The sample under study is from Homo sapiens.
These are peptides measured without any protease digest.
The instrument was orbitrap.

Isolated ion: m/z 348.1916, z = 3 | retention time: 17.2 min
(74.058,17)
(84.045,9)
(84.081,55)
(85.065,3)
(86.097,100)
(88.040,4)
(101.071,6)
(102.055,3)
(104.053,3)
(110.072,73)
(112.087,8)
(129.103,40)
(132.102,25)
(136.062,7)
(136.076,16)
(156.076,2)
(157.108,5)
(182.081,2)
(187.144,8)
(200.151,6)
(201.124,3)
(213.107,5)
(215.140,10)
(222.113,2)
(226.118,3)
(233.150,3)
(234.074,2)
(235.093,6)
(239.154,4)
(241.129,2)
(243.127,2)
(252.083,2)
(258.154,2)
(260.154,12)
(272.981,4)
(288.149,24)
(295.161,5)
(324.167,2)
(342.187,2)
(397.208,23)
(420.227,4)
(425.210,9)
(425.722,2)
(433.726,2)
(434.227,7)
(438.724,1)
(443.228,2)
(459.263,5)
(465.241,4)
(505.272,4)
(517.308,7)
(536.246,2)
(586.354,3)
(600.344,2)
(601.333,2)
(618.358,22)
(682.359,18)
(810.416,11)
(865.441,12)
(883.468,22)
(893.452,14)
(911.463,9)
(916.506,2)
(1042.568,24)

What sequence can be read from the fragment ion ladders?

Precursor (3+) at m/z 348.1916: neutral mass 1041.553 Da.

Here is the y series, read from the C-terminus and starting from water plus a proton (19.018):
y1 132.102: +113.084 = L/I
y2 233.150: +101.048 = T
y4 517.308: +284.158 = a gap that could be Q + R
y5 618.358: +101.050 = T
Beyond the last y ion, up to the whole peptide (MH+): 424.20 = a gap, not read here

Here is the b series, read from the N-terminus and starting from a proton (1.007):
b2 288.149: +287.142 = a gap that could be M + R, or T + W
b3 425.210: +137.061 = H
b5 682.359: +257.149 = a gap that could be E + K, or R + T
b6 810.416: +128.057 = Q
b7 911.463: +101.047 = T
The whole peptide (MH+ - H2O) lies 113.09 above the last b ion, matching L/I

From b 682.359, y 517.308 and the neutral mass: 156.10 = R

So far the sequence reads [287.142 Da]HTRQTL, with masses in place of the unread parts. L is written for L/I.

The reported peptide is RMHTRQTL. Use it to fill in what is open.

Gap 287.142 -> RM (287.142)
Its calculated mass is 1041.550 Da, and the precursor gives 1041.553.

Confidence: 0.99
Annotated peaks: 84.045 immonium Q-NH3; 86.097 immonium L/I; 101.071 immonium Q; 104.053 immonium M; 110.072 immonium H; 112.087 immonium R-NH3; 132.102 y1; 213.107 b3++; 215.140 y2-H2O; 233.150 y2; 258.154 int. TR; 260.154 a2; 288.149 b2; 342.187 parent-H2O+++; 425.210 b3; 517.308 y4; 600.344 y5-H2O; 601.333 y5-NH3; 618.358 y5; 682.359 b5; 810.416 b6; 883.468 a7; 893.452 b7-H2O; 911.463 b7